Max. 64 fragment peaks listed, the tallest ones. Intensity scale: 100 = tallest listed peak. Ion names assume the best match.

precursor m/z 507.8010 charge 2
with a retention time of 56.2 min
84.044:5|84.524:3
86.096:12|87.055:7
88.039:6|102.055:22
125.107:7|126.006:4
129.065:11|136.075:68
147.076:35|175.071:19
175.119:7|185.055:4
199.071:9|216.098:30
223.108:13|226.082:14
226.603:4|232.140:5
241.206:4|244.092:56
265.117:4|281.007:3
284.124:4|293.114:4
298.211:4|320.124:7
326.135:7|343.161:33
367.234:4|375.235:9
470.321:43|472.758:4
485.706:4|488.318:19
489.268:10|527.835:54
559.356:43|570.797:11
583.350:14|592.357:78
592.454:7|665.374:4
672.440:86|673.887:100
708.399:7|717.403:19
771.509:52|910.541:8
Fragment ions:
175.119	y1
375.235	y3
488.318	y4
559.356	y5
672.440	y6
771.509	y7
244.092	b2
343.161	b3
226.082	b2-H2O
326.135	b3-NH3
87.055	a1
216.098	a2
298.211	internal LAL
84.044	Imm-E-H2O
86.096	Imm-L/I
102.055	Imm-E
Possible peptides:
  NEVLALLSR (0.99)
Mods: none
Formula: C44H79N13O14
Calculated mass: 1013.5869 Da
Intensity explained: 41%
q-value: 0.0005
Neutral mass: 1013.587 Da
Order taken from the database: N1-E2, L7-S8

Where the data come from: The sample under study is from Arabidopsis thaliana. GFP-Trap immunoprecipitation followed by mass spectrometry was used to identify proteins interacting with the GYF1 protein, which regulates FLC mRNA decay and translation and thereby flowering time in Arabidopsis. One-week-old gyf-1 seedlings complemented with pGYF1-GYF1-GFP were compared with wild-type seedlings lacking the GFP fusion, which served as a background control. Sample details: material: seedlings; time: 1 week old; genotype: gyf-1 complemented with pGYF1-GYF1-GFP; treatment: GFP-Trap pull-down; extract: GFP-Trap immunoprecipitate, on-bead digest. The proteins were cleaved with trypsin. Mass spectrometer: Orbitrap Eclipse. Fragmentation method: HCD.